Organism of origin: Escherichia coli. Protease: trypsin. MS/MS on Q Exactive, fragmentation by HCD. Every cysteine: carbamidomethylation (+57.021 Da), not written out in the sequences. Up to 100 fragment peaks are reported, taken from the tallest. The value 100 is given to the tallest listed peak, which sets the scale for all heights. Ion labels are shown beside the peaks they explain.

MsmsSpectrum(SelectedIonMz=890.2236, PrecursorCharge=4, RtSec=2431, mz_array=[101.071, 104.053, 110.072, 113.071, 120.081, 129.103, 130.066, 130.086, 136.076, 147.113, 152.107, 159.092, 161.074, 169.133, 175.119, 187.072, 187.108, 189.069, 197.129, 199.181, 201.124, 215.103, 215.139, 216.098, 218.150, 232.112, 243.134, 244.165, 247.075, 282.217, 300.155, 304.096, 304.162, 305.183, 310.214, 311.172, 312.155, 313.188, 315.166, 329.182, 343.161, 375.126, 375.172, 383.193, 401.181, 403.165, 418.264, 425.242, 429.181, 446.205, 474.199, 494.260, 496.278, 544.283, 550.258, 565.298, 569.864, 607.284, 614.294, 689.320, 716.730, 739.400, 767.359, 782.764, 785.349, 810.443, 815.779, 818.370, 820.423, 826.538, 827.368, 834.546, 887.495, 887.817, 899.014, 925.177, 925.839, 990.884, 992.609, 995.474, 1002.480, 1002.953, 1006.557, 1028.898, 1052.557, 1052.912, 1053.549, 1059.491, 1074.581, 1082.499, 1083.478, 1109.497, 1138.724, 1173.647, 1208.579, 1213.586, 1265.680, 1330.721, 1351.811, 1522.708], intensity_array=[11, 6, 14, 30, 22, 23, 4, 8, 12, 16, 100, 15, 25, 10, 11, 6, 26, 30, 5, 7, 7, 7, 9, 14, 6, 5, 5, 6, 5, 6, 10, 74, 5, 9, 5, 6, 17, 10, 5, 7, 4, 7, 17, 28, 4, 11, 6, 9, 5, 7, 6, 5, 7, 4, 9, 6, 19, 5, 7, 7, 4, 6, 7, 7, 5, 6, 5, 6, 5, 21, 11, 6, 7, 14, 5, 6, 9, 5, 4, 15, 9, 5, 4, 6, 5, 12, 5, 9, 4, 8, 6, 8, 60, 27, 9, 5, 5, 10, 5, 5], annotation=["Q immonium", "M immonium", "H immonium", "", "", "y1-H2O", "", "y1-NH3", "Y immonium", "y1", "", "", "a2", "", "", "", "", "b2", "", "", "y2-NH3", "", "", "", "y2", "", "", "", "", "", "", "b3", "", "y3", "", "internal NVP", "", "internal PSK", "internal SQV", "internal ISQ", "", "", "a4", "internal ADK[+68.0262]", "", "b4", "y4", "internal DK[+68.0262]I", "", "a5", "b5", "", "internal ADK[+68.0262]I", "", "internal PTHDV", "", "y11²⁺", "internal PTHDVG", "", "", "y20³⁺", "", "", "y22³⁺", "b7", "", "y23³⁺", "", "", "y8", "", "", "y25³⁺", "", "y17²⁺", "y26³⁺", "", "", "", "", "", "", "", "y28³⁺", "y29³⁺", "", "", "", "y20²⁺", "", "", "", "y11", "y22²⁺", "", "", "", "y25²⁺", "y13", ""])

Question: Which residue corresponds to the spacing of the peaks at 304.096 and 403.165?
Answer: Difference 99.069, in line with valine (V) (residue mass 99.068).

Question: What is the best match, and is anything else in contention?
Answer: GMDVADK[+68.0262]ISQVPTHDVGPYQNVPSKPVVILSAK
Conf.: 99%
Alternatives: -

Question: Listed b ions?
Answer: b2, b3, b4, b5 and b7.

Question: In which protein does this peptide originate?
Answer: Peptidyl-prolyl cis-trans isomerase A (ppiA, P0AFL5), residues 155 to 187.